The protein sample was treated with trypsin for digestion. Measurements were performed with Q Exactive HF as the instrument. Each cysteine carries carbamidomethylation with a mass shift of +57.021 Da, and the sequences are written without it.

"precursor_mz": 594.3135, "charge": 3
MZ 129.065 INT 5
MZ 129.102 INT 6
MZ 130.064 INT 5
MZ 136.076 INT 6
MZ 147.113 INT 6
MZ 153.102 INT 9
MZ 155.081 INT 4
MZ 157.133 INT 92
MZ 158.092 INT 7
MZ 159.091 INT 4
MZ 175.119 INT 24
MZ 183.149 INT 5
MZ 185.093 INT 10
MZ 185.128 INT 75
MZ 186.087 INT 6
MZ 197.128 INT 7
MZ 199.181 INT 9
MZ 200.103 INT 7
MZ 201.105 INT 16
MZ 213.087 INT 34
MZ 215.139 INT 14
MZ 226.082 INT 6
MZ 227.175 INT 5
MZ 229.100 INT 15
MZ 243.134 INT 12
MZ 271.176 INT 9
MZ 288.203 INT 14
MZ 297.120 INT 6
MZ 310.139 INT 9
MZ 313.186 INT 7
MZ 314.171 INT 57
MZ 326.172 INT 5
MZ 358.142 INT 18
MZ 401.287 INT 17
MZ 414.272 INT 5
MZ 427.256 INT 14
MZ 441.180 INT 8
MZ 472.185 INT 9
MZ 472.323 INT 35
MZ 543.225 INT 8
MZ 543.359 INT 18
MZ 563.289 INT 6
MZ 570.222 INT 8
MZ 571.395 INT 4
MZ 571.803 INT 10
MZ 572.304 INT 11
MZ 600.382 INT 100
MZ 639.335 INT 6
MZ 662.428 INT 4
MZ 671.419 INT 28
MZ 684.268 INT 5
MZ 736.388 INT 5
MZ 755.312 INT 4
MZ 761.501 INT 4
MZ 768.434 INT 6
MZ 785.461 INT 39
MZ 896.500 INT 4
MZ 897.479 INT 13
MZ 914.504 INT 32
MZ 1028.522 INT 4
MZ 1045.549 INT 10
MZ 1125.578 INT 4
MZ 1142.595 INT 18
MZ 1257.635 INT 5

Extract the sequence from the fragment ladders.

With m/z 594.3135 and charge 3+, the precursor has a neutral mass of 1779.919 Da.

Start at 19.018 (water plus a proton) and follow the y series from the C-terminus:
y1 175.119: +156.101 = R
y2 288.203: +113.084 = L/I
y3 401.287: +113.084 = L/I
y4 472.323: +71.036 = A
y5 543.359: +71.036 = A
y6 600.382: +57.023 = G
y7 671.419: +71.037 = A
y8 785.461: +114.042 = N
y9 914.504: +129.043 = E
y10 1045.549: +131.045 = M
y11 1142.595: +97.046 = P
y12 1257.635: +115.040 = D
From the final y ion to the full peptide (MH+): 523.29 = a stretch that the mass alone does not identify

The b ladder begins at 1.007 (a proton) and is read from the N-terminus:
b2 185.128: +184.121 = perhaps A + L/I (order unknown)
b3 314.171: +129.043 = E
b4 427.256: +113.085 = L/I
b6 639.335: +212.079 = perhaps D + P (order unknown)
b7 736.388: +97.053 = P

Across the two ladders, b 427.256 to the complement of y 1257.635: 97.04 = P

These singly charged ions give only part of the sequence: <gap 184.121>ELPDPMENAGAALLR. Any L could be I.

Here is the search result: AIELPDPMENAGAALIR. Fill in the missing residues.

AI weighs 184.121, for the gap of 184.121.
Whole peptide: calculated 1779.919 Da, measured 1779.919.

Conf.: almost certain, 99%
Fragment ions:
175.119  y1 +R
288.203  y2 +I
401.287  y3 +L
472.323  y4 +A
543.359  y5 +A
600.382  y6 +G
671.419  y7 +A
785.461  y8 +N
914.504  y9 +E
1045.549  y10 +M
1142.595  y11 +P
571.803  y11^2+
1257.635  y12 +D
185.128  b2 +AI
314.171  b3 +E
427.256  b4 +L
639.335  b6 +PD
736.388  b7 +P
158.092  y1-NH3
271.176  y2-NH3
768.434  y8-NH3
896.500  y9-H2O
897.479  y9-NH3
1028.522  y10-NH3
1125.578  y11-NH3
563.289  y11-NH3^2+
157.133  a2
129.065  int. AG
185.093  int. PD-CO
186.087  int. NA
199.181  int. LI-CO
200.103  int. AGA
201.105  int. PM-CO
213.087  int. PD
215.139  int. IE-CO
227.175  int. LI
229.100  int. PM
243.134  int. IE
310.139  int. PDP
313.186  int. GAAL
326.172  int. LPD
358.142  int. PME
441.180  int. PDPM
472.185  int. PMEN
543.225  int. PMENA
570.222  int. PDPME
684.268  int. PDPMEN
572.304  y11^2+ isotope